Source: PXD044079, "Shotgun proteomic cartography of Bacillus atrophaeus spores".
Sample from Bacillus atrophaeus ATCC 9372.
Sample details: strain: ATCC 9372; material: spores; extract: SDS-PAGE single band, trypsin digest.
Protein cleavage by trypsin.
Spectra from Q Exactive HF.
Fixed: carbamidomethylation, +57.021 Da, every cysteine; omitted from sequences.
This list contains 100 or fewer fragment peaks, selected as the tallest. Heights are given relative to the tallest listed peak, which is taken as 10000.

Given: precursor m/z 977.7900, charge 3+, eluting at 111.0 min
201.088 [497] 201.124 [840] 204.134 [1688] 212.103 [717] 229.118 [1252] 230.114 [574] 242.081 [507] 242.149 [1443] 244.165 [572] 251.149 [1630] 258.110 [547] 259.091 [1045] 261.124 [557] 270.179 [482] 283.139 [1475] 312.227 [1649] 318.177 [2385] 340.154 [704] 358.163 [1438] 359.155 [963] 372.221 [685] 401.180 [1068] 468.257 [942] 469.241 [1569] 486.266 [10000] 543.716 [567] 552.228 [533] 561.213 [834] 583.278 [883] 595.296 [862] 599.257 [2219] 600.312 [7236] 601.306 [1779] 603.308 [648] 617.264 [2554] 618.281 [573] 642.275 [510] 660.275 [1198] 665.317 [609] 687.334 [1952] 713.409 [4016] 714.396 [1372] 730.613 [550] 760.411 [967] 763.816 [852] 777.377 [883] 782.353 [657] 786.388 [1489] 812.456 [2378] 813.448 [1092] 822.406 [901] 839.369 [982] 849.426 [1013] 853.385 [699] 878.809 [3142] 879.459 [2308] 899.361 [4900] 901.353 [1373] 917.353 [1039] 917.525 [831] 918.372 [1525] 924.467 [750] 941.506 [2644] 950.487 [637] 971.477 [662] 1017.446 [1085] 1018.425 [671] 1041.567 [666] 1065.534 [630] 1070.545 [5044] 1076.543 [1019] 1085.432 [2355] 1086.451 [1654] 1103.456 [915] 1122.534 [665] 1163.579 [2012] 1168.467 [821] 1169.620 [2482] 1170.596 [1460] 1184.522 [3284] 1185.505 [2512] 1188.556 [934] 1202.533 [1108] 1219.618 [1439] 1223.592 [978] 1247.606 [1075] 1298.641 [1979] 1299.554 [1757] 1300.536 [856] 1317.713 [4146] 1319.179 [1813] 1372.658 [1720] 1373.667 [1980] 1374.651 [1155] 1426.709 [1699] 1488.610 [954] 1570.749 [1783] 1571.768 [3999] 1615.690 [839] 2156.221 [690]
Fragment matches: int AE at 201.088, int EV-CO at 201.124, y_2 at 204.134, b_2-CH4SO at 212.103, int EV at 229.118, int TGA at 230.114, int GAE at 258.110, int EE at 259.091, int NPA at 283.139, y_3 at 318.177, int EVE at 358.163, int TGAE at 359.155, int WVD at 401.180, y_5-NH3 at 469.241, y_5 at 486.266, y_6-NH3 at 583.278, b_5-H2O at 599.257, y_6 at 600.312, b_5 at 617.264, y_8 at 812.456, b_8-H2O at 899.361, y_9-NH3 at 924.467, y_9 at 941.506, y_10 at 1070.545, b_9-H2O at 1085.432, b_9-NH3 at 1086.451, b_9 at 1103.456, y_11 at 1169.620, b_10-H2O at 1184.522, b_10-NH3 at 1185.505, b_10 at 1202.533, y_12 at 1298.641, b_11-H2O at 1299.554, b_11-NH3 at 1300.536, y_14 at 1426.709, b_13-NH3 at 1488.610, b_15-H2O at 1615.690
Plausible peptides:
1. M[+15.9949]QNNINGEWVDSTGAEVEEVINPANGK: 0.99
Molecular formula: C122H191N35O47S | Precursor mass error: +4.4 ppm | Bond coverage: 13 of 26 | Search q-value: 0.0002 | Taxon: Bacillus atrophaeus | Order not fixed by the main ion series: M1-I5, N6-W9, D11-T13, G14-A15, V20-I21, P23-A24, G26-K27